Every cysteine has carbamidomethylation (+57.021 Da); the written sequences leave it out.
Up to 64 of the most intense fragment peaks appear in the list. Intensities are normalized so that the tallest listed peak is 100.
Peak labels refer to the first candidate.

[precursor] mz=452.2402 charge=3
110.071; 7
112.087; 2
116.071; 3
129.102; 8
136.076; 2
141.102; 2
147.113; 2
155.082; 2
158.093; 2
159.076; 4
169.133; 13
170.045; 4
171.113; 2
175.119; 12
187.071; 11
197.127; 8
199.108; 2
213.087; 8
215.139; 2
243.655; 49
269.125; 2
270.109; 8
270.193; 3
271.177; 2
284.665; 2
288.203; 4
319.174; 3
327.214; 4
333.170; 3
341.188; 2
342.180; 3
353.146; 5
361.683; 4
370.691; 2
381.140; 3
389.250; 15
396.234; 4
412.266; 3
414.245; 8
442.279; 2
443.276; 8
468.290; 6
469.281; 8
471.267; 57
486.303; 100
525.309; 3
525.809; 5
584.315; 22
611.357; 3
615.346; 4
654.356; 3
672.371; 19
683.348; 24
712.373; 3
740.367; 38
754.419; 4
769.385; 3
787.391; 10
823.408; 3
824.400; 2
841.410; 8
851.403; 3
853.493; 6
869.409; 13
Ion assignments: 175.119: y(1), 288.203: y(2), 389.250: y(3), 486.303: y(4), 243.655: y(4)^2, 615.346: y(5), 672.371: y(6), 787.391: y(7), 270.193: b(2), 327.214: b(3), 414.245: b(4), 471.267: b(5), 284.665: b(6)^2, 683.348: b(7), 342.180: b(7)^2, 740.367: b(8), 370.691: b(8)^2, 869.409: b(9), 158.093: y(1)-NH3, 271.177: y(2)-NH3, 468.290: y(4)-H2O, 469.281: y(4)-NH3, 654.356: y(6)-H2O, 769.385: y(7)-H2O, 396.234: b(4)-H2O, 333.170: b(7)-H2O^2, 361.683: b(8)-H2O^2, 851.403: b(9)-H2O, 712.373: a(8), 841.410: a(9), 155.082: GP internal, 159.076: GE-CO internal, 171.113: LG internal, 187.071: GE internal, 197.127: TI-H2O internal, 199.108: PT internal, 213.087: PD internal, 215.139: TI internal, 270.109: GPD internal, 112.087: imm R-NH3
Peptide call: RLGSGPDGEPTIR [very strong, 99%]
Modifications: none
Precursor error: -1.0 ppm
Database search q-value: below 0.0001
Order taken from the database: R1-L2
Likely co-fragmented peptide: ARLAGDPAPVVNDIHKK [z=4] - 147.113: y(1), 412.266: b(4), 584.315: b(6), 754.419: y(6), 853.493: y(7)

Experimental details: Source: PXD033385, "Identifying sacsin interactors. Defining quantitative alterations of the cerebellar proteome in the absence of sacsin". Species listed for the study: Homo sapiens and Mus musculus. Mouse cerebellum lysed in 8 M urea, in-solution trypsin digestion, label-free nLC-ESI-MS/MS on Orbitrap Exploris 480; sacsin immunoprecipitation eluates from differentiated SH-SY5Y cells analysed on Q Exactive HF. Proteins were cut into peptides with trypsin. Fragmentation by HCD.